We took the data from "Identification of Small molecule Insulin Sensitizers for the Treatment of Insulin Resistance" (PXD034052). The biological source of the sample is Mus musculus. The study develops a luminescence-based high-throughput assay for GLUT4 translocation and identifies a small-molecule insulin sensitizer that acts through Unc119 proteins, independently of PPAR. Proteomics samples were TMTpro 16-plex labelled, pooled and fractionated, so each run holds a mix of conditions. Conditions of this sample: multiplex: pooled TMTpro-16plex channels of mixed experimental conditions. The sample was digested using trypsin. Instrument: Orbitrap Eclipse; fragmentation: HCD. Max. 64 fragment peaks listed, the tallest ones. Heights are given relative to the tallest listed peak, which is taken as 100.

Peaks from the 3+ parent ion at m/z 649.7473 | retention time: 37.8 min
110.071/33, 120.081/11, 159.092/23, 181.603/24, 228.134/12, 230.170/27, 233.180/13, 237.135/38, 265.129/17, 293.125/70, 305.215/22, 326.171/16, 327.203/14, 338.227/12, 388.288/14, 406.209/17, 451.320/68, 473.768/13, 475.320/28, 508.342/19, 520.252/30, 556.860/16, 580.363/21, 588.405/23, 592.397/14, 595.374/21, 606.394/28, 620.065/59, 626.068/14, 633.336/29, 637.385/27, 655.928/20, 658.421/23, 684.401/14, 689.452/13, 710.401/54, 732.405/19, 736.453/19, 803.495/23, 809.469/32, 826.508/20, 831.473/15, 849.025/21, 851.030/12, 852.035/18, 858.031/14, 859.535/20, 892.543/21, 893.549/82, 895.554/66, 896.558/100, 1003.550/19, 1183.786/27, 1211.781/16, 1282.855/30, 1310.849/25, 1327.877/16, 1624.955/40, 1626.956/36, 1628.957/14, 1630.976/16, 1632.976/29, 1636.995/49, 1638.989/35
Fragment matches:
- y3 +K[TMTpro]DA, 637.385
- y4 +V, 736.453
- y6 +GV, 892.543
- b3++ +[TMTpro]-TLR, 338.227
- b8++, 556.860
- b9 +V, 1211.781
- b9++, 606.394
- b10 +V, 1310.849
- b10++, 655.928
- b3-NH3, 658.421
- b5-NH3, 826.508
- a9, 1183.786
- a10, 1282.855
- tag ion, 305.215
Potential peptides:
1. [TMTpro]-TLRPALVGVVK[TMTpro]DA, probability 90%
Modifications: a TMTpro tag on the N-terminus and a TMTpro tag on K11
Calculated mass: 1946.2174 Da
Matched intensity: 18%
Bond coverage: 5 of 12
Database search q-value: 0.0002
Protein match: GrpE protein homolog 1, mitochondrial (Grpel1, Q99LP6)
Position in protein: 205-217
Protein's organism: Mus musculus
Precursor neutral mass: 1946.220 Da
Order not shown by the fragments: T1-R3, P4-V7, K11-A13